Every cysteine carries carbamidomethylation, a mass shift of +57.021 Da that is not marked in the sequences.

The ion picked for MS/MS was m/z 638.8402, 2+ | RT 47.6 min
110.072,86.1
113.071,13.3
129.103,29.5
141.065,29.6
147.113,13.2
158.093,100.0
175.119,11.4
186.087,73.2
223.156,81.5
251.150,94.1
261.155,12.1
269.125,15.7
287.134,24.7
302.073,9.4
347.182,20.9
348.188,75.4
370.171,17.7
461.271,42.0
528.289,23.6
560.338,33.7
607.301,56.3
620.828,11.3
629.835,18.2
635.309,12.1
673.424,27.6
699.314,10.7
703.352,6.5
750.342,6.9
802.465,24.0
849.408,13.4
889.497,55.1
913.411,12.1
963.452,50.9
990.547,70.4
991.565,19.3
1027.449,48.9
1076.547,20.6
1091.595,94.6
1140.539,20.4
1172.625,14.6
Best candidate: NATTSEIVISNK (99%)
Modified residues: none; Molecular formula: C53H93N15O21; Theoretical neutral mass: 1275.6670 Da; Precursor error: -0.9 ppm; Explained intensity: 52%; Protein: DUF1827 domain-containing protein (BSQ49_08765, A0A3Q8CT89); Species: Liquorilactobacillus hordei; Measured neutral mass: 1275.666 Da; Residues whose order the peaks leave open: N1-A2
Annotation: 147.11 [y1], 261.16 [y2], 348.19 [y3], 461.27 [y4], 560.34 [y5], 673.42 [y6], 802.47 [y7], 889.50 [y8], 990.55 [y9], 1091.60 [y10], 186.09 [b2], 287.13 [b3], 129.10 [y1-H2O], 269.13 [b3-H2O], 370.17 [b4-H2O], 158.09 [a2], 629.84 [precursor-H2O(2+)]
Further peaks fit a co-eluting peptide: HLNVDM[+15.9949]ETFR (2+, m/z 639.30): 175.12 [y1], 251.15 [b2], 699.31 [y5], 913.41 [y7], 1027.45 [y8], 1140.54 [y9]

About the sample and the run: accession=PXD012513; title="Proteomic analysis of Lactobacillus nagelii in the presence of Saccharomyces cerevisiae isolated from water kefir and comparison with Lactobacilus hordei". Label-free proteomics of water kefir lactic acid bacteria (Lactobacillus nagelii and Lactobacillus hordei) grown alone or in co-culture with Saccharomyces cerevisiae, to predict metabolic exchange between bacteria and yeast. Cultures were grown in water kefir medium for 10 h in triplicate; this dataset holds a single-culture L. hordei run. Sample details: organism: Liquorilactobacillus hordei; strain: TMW 1.1822; material: whole culture cells; treatment: none (single culture); time: 10 hour; medium: water kefir medium. The peptides come from proteins digested with trypsin. The mass spectrometer used was Q Exactive HF, with HCD as the fragmentation method.